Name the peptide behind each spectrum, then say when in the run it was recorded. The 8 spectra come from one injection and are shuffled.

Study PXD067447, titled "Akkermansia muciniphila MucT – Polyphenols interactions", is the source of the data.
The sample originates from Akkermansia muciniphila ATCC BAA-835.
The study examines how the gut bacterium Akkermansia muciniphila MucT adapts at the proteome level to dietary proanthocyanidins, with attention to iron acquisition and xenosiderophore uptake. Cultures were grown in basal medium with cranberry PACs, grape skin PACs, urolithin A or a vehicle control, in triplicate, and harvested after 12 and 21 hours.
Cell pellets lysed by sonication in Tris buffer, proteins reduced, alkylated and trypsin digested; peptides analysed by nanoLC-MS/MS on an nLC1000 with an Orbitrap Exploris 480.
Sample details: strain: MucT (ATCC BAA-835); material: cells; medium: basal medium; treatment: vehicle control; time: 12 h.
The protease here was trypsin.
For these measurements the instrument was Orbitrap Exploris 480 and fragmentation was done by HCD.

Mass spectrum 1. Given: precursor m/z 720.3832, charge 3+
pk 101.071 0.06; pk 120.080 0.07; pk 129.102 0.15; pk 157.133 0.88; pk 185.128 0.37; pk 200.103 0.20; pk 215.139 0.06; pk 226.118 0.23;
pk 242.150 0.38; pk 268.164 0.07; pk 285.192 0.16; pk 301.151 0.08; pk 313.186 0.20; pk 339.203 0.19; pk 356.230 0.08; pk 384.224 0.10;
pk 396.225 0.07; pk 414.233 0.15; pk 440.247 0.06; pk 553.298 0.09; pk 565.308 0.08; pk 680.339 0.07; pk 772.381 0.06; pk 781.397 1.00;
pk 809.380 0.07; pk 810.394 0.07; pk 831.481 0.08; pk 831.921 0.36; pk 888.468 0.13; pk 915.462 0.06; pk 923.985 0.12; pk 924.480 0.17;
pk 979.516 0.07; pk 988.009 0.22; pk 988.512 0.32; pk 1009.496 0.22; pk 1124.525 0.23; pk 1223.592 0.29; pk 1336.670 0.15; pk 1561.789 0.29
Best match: ALGAALTPQIVDSLEDRFDK (prob. 99%)
Explained peaks:
immonium Q	101.07
immonium F	120.08
y(1)-H2O	129.10
a(2)	157.13
b(2)	185.13
int GAA	200.10
int LT	215.14
int PQ	226.12
b(3)	242.15
a(4)	285.19
b(4)	313.19
int PQI	339.20
a(5)	356.23
b(5)	384.22
int LTPQ	440.25
int PQIVD	553.30
y(4)	565.31
y(5)	680.34
y(13)++	781.40
y(6)	809.38
y(14)++	831.92
y(15)++	888.47
y(16)-NH3++	915.46
y(16)++	923.99
y(16)++ M+1	924.48
y(18)++	988.01
y(18)++ M+1	988.51
y(8)	1009.50
y(9)	1124.53
y(10)	1223.59
y(11)	1336.67
y(13)	1561.79
Recorded at 41.6 min

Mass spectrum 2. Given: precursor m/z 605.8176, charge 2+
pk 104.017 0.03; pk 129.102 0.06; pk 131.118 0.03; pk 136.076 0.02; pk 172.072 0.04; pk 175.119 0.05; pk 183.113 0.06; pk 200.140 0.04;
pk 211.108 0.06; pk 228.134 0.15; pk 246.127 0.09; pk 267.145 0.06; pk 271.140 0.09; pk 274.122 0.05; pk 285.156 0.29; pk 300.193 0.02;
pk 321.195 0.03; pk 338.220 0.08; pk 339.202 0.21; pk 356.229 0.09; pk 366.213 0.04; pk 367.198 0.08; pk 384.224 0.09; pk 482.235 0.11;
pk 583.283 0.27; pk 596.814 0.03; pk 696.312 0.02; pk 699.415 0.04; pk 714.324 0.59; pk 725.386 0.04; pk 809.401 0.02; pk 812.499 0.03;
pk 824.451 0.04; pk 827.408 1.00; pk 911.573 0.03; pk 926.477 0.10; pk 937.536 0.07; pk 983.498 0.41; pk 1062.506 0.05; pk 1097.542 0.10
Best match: LNGVIMTGSYR (prob. 99%)
Explained peaks:
immonium Y	136.08
int NG	172.07
y(1)	175.12
a(2)	200.14
b(2)-NH3	211.11
b(2)	228.13
b(3)-H2O	267.15
int NGV	271.14
b(3)	285.16
a(4)	356.23
b(4)-H2O	366.21
b(4)-NH3	367.20
b(4)	384.22
y(4)	482.24
y(5)	583.28
prec-H2O++	596.81
y(6)-H2O	696.31
y(6)	714.32
y(7)-H2O	809.40
y(7)	827.41
y(8)	926.48
y(9)	983.50
y(10)	1097.54
Recorded at 23.9 min

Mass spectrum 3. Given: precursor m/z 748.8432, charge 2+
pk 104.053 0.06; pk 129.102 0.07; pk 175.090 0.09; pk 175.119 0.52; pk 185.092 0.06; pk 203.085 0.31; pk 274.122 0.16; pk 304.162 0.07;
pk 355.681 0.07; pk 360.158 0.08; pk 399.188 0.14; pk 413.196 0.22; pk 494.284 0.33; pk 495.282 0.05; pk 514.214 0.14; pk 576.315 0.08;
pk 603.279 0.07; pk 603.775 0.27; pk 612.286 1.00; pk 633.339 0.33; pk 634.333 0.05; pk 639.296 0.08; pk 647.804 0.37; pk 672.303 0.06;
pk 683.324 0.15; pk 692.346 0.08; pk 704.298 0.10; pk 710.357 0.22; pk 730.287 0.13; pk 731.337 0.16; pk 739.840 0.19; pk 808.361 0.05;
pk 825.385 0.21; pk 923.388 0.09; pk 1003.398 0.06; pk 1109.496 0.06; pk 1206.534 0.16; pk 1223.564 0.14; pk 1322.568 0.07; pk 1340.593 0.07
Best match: MAAPSVDDTDYRR (prob. 99%)
Explained peaks:
immonium M	104.05
a(2)	175.09
y(1)	175.12
int PS	185.09
b(2)	203.09
b(3)	274.12
int PSVD	399.19
y(6)++	413.20
y(3)	494.28
int PSVDD	514.21
y(10)-H2O++	603.28
y(10)-NH3++	603.78
y(10)++	612.29
y(11)-NH3++	639.30
y(11)++	647.80
b(7)	672.30
y(12)++	683.32
y(5)-H2O	692.35
y(5)	710.36
prec-H2O++	739.84
y(6)-NH3	808.36
y(6)	825.39
y(7)-NH3	923.39
b(10)	1003.40
y(10)-NH3	1206.53
y(10)	1223.56
b(12)	1322.57
Recorded at 16.0 min

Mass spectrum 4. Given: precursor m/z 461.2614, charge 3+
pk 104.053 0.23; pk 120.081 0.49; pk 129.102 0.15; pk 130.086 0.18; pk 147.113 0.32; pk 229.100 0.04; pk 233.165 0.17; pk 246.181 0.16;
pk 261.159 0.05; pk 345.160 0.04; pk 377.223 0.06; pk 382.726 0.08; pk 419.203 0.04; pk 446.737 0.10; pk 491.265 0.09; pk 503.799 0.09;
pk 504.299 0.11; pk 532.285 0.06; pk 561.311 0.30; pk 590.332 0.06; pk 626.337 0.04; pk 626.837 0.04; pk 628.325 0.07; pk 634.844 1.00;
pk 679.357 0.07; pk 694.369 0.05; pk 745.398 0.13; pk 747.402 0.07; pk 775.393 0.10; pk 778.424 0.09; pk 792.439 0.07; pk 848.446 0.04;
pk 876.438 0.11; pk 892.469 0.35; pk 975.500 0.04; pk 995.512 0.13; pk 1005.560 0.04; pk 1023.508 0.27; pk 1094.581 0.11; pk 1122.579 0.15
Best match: IFDRLFVNMVK (prob. 99%)
Explained peaks:
immonium M	104.05
immonium F	120.08
y(1)-H2O	129.10
y(1)-NH3	130.09
y(1)	147.11
a(2)	233.17
y(2)	246.18
b(2)	261.16
int VNM	345.16
y(3)	377.22
int FDR	419.20
y(4)	491.27
y(8)++	503.80
y(8)++ M+1	504.30
b(4)	532.29
y(9)++	561.31
y(5)	590.33
y(10)-NH3++	626.34
y(10)-NH3++ M+1	626.84
y(10)++	634.84
b(6)	792.44
b(8)	1005.56
Recorded at 35.4 min

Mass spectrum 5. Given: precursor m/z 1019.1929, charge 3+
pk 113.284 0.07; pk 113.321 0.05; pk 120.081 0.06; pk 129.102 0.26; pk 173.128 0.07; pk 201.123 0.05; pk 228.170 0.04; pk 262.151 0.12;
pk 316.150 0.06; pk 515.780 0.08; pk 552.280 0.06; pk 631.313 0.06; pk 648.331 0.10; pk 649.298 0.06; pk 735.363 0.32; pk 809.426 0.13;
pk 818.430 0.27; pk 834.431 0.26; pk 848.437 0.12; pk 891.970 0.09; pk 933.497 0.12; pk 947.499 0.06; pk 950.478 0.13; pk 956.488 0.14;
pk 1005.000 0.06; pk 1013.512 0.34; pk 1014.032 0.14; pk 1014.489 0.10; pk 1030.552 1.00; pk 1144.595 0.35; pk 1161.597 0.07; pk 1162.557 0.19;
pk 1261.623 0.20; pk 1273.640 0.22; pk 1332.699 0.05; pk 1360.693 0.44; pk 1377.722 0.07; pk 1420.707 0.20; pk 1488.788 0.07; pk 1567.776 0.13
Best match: SLDAYLRMPDVVKFFENPVVSSAVESR (prob. 99%)
Explained peaks:
immonium F	120.08
a(2)	173.13
b(2)	201.12
int VK	228.17
y(2)	262.15
b(3)	316.15
y(10)++	515.78
int KFFE	552.28
b(11)++	631.31
y(6)	648.33
y(7)	735.36
b(14)-H2O++	809.43
b(14)++	818.43
y(8)	834.43
y(15)++	848.44
b(15)++	891.97
y(9)	933.50
y(17)++	947.50
b(8)	950.48
b(16)++	956.49
b(17)-NH3++	1005.00
b(17)++	1013.51
y(10)	1030.55
y(11)	1144.60
b(10)	1162.56
b(11)	1261.62
y(12)	1273.64
a(12)	1332.70
b(12)	1360.69
y(13)	1420.71
b(13)	1488.79
y(14)	1567.78
Recorded at 50.0 min

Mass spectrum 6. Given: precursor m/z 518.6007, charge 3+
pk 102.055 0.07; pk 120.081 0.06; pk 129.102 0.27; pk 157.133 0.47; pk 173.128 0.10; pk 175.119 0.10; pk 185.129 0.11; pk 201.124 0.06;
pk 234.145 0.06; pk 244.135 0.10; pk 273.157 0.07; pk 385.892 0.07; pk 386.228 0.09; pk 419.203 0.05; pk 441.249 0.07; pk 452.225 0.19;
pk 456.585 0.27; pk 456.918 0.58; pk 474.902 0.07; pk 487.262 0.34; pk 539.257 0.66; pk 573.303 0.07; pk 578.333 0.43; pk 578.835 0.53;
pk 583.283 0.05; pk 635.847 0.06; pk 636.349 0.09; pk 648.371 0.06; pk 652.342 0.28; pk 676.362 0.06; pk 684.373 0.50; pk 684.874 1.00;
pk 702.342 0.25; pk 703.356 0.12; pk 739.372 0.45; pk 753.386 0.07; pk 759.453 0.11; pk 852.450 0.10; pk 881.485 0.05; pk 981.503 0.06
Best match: TGKNTAELSLSYNR (prob. 99%)
Explained peaks:
immonium E	102.06
y(1)	175.12
y(3)	452.23
y(4)	539.26
b(6)	573.30
y(5)	652.34
b(7)	702.34
y(6)	739.37
y(7)	852.45
y(8)	981.50
Recorded at 18.0 min

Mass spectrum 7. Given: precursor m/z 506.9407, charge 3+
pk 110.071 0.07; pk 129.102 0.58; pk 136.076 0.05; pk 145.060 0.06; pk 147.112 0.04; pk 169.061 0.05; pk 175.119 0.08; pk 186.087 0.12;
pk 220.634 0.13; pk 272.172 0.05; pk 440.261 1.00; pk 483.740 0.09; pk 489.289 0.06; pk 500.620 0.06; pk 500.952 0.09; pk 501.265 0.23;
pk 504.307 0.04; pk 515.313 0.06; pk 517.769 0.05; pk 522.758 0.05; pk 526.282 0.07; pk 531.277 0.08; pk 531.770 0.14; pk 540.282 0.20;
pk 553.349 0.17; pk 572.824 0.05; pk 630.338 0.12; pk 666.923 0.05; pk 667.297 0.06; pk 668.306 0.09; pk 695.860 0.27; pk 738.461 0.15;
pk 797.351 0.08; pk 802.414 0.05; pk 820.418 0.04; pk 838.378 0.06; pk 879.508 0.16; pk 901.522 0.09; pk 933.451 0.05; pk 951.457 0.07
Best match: KMDDKYGKLPAPR (prob. 99%)
Explained peaks:
immonium Y	136.08
y(1)	175.12
y(4)++	220.63
y(2)	272.17
y(4)	440.26
b(8)++	483.74
prec-NH3+++	501.27
y(9)++	515.31
b(9)-H2O++	531.28
b(9)-NH3++	531.77
b(9)++	540.28
y(5)	553.35
y(10)++	572.82
y(11)++	630.34
y(12)++	695.86
y(7)	738.46
b(7)	838.38
y(8)	901.52
Recorded at 12.0 min

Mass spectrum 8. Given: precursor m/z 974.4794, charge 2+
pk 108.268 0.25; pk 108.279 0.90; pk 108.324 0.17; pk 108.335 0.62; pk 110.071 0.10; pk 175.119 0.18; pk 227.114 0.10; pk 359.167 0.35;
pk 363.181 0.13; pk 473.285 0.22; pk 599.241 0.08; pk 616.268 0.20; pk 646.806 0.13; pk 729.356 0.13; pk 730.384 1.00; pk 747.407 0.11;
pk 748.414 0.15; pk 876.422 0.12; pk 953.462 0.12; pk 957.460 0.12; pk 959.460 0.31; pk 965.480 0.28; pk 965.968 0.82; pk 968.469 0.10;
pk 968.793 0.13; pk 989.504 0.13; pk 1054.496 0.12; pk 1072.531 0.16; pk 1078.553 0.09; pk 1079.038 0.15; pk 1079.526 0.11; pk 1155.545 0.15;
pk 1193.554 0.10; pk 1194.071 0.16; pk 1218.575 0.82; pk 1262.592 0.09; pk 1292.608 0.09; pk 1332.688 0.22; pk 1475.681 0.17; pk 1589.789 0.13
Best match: SRDQELFINDQELNAR (prob. 99%)
Explained peaks:
y(1)	175.12
b(2)-NH3	227.11
b(3)	359.17
y(4)	473.29
b(5)-NH3	599.24
b(5)	616.27
b(6)	729.36
y(6)	730.38
b(7)	876.42
y(8)	959.46
prec-H2O++	965.48
prec-NH3++	965.97
b(8)	989.50
y(9)	1072.53
b(10)	1218.58
y(11)	1332.69
b(12)	1475.68
y(13)	1589.79
Recorded at 26.3 min